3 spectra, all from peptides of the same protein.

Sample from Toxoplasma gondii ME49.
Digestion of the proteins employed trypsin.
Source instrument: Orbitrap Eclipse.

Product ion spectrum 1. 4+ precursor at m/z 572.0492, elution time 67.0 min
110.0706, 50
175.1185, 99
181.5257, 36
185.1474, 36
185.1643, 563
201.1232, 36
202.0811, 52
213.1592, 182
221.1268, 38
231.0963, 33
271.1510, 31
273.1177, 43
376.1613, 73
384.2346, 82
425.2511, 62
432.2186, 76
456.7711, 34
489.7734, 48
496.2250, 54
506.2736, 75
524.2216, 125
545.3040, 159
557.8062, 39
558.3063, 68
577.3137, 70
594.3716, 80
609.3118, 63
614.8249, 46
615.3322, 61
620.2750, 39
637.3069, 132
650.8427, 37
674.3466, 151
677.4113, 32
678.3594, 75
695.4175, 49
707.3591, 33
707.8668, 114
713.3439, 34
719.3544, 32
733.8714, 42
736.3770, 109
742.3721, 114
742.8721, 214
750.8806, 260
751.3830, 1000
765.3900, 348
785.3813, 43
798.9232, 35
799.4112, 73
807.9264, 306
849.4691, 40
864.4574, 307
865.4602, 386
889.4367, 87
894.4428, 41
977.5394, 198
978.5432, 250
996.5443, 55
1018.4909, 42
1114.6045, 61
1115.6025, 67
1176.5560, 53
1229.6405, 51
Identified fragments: y1 at 175.1185, y3 at 432.2186, y4 at 545.3040, y5 at 674.3466, y7 at 889.4367, y10 at 1176.5560, b2 at 271.1510, b3 at 384.2346, b5 at 594.3716, b6 at 695.4175, b9 at 996.5443, y6-NH3 at 785.3813, y16-NH3++ at 894.4428, b6-H2O at 677.4113, b8-H2O++ at 425.2511, b9-H2O at 978.5432, b9-H2O++ at 489.7734, b14-NH3++ at 733.8714
Ranked matches:
1. NRIPLTATELSAESQEIQER, 99%

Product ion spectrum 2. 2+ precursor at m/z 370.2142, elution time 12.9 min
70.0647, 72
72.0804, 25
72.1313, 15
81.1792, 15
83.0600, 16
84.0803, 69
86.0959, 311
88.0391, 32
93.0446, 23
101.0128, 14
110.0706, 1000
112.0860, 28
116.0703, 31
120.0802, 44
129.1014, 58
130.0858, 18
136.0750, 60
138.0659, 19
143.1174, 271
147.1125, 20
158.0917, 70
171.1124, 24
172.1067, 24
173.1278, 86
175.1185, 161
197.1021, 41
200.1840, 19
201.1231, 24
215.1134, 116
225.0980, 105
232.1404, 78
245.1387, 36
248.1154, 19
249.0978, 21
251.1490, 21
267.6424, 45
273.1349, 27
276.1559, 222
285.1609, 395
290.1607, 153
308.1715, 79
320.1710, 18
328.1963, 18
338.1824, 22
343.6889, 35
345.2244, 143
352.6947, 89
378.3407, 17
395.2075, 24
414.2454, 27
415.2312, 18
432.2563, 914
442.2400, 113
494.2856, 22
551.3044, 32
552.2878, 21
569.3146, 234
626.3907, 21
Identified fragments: y1 at 175.1185, y2 at 232.1404, y3 at 345.2244, y4 at 432.2563, y5 at 569.3146, y5++ at 285.1609, b2 at 171.1124, b3 at 308.1715, b4 at 395.2075, y1-NH3 at 158.0917, y2-NH3 at 215.1134, y3-NH3 at 328.1963, y4-H2O at 414.2454, y4-NH3 at 415.2312, y5-H2O at 551.3044, y5-NH3 at 552.2878, y5-H2O++ at 276.1559, b3-H2O at 290.1607, a2 at 143.1174, int SI-CO at 173.1278, int HS-CO at 197.1021, int SI at 201.1231, int HS at 225.0980, int LH at 251.1490, int LHS-H2O at 320.1710, int LHS at 338.1824, imm(L/I) at 86.0959, imm(H) at 110.0706, imm(R-NH3) at 112.0860
Ranked matches:
1. GLHSIGR, 99%

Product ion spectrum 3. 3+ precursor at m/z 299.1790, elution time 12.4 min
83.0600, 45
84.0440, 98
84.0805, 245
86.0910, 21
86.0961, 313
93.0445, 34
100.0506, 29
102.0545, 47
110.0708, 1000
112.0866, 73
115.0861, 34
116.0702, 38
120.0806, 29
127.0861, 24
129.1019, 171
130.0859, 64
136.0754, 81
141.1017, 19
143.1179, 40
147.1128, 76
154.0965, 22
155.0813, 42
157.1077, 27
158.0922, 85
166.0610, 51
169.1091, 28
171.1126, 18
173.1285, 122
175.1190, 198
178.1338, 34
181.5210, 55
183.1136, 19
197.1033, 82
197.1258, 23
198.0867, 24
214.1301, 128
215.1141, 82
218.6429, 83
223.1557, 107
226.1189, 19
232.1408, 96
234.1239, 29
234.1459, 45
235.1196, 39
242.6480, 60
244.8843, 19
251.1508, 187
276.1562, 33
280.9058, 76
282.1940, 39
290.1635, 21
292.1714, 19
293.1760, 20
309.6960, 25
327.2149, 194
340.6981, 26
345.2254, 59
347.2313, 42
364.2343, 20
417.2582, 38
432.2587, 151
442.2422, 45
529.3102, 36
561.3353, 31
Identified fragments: y1 at 175.1190, y2 at 232.1408, y3 at 345.2254, y4 at 432.2587, b2 at 214.1301, b3 at 327.2149, b5++ at 276.1562, y1-H2O at 157.1077, y1-NH3 at 158.0922, y2-NH3 at 215.1141, b2-NH3 at 197.1033, parent-H2O+++ at 293.1760, int GL-CO at 143.1179, int GL at 171.1126, int LH-CO at 223.1557, int LH at 251.1508, imm(L/I) at 86.0961, imm(H) at 110.0708, imm(R-NH3) at 112.0866
Ranked matches:
1. RGLHSIGR, 99%

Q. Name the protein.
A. Mitochondrial association factor 1 form a1 (MAF1a1, S8GJB7).

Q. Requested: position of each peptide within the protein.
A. NRIPLTATELSAESQEIQER (231-250), RGLHSIGR (382-389), GLHSIGR (383-389).

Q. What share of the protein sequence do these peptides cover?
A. The covered part amounts to 28 of 435 residues (6%).